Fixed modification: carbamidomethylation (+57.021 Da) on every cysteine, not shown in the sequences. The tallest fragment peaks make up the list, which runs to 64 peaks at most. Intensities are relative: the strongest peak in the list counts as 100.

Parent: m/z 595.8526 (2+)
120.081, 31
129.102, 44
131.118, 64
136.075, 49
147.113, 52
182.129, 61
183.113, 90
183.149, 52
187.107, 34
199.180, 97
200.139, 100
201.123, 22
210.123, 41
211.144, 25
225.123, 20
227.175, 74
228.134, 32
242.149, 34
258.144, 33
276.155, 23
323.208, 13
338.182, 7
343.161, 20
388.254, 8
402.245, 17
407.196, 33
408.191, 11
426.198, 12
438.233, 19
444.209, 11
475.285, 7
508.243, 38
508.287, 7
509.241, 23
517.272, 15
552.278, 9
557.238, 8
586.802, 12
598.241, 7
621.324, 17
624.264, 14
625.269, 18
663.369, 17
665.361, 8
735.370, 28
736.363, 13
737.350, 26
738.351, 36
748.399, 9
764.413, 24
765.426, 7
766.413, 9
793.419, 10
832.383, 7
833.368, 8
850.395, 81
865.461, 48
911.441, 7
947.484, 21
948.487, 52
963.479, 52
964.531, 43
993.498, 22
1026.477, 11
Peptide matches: {"LLVTTSTSLQK": "99%"}
Bond coverage: 7 of 10
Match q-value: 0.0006
Source protein: Huntingtin-interacting protein 1-related protein (HIP1R, O75146)
Residues: 836-846
Protein's organism: Homo sapiens
Neutral mass: 1189.691 Da
Assigned peaks:
129.102 y1-H2O
147.113 y1
199.180 a2
227.175 b2
258.144 y2-NH3
388.254 y3
475.285 y4
663.369 y6
764.413 y7
865.461 y8
964.531 y9

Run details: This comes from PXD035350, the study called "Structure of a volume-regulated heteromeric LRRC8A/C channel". The study's record names Homo sapiens and Mus musculus. Affinity-purified LRRC8A/C volume-regulated anion channel complexes from HEK293 cells (endogenous or overexpressed) were analysed by targeted mass spectrometry. Heavy-labelled reference peptides were used to determine the absolute ratio of LRRC8A to LRRC8C subunits. Proteins were digested with trypsin. Source instrument: Orbitrap Exploris 480.